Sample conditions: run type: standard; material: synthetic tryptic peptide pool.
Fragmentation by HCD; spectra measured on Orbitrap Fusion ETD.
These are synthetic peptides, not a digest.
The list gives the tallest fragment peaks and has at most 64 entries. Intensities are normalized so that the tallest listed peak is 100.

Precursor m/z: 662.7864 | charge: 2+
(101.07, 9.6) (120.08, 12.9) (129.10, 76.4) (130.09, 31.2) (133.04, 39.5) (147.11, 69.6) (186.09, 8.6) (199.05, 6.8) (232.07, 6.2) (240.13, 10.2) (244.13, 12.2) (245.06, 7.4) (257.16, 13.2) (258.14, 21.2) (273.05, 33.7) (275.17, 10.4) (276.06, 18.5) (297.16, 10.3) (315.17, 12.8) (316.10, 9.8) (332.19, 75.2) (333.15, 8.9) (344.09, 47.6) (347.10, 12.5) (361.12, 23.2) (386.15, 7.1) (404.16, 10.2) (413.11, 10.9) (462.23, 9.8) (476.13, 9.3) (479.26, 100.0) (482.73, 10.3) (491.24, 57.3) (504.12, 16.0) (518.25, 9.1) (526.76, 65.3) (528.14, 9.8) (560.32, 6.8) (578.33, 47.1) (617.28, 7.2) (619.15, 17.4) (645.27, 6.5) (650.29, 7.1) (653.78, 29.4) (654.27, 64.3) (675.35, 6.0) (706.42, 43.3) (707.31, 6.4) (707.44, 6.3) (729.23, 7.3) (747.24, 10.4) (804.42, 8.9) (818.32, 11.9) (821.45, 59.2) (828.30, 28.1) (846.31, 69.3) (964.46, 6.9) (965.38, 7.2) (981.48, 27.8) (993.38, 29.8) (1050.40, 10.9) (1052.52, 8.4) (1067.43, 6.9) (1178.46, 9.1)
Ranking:
  C[Pyro-carbamidomethyl]EAC[Carbamidomethyl]DKVFGQK - 75%
  another sequence or form - 25%
Identified fragments: 479.26 -> y4+ | 129.10 -> y1-H2O+ | 332.19 -> y3+ | 147.11 -> y1+ | 846.31 -> b7+ | 526.76 -> y9++ | 654.27 -> prec-NH3++ | 821.45 -> y7+ | 491.24 -> y8++ | 344.09 -> b3+ | 578.33 -> y5+ | 706.42 -> y6+ | 133.04 -> C(cam) immonium | 273.05 -> b2+ | 130.09 -> y1-NH3+ | 993.38 -> b8+ | 653.78 -> prec-H2O++ | 828.30 -> b7-H2O+ | 981.48 -> y8+ | 361.12 -> internal-EAC[Carbamidomethyl] | 258.14 -> y2-NH3+ | 276.06 -> internal-C[Carbamidomethyl]D | 619.15 -> b5+ | 504.12 -> b4+ | 257.16 -> y2-H2O+ | 120.08 -> F immonium | 315.17 -> y3-NH3+ | 347.10 -> internal-AC[Carbamidomethyl]D | 244.13 -> internal-DK | 818.32 -> a7+ | 1050.40 -> b9+ | 275.17 -> y2+ | 747.24 -> b6+ | 482.73 -> y8-NH3++ | 404.16 -> internal-C[Carbamidomethyl]DK | 316.10 -> a3+ | 462.23 -> y4-NH3+ | 101.07 -> Q immonium | 476.13 -> a4+ | 518.25 -> y9-NH3++ | 1178.46 -> b10+ | 333.15 -> internal-FGQ | 804.42 -> y7-NH3+ | 186.09 -> internal-GQ | 1052.52 -> y9+ | 245.06 -> a2+ | 729.23 -> b6-H2O+ | 965.38 -> a8+ | 964.46 -> y8-NH3+ | 707.44 -> y6+ M+1 | 232.07 -> internal-AC[Carbamidomethyl]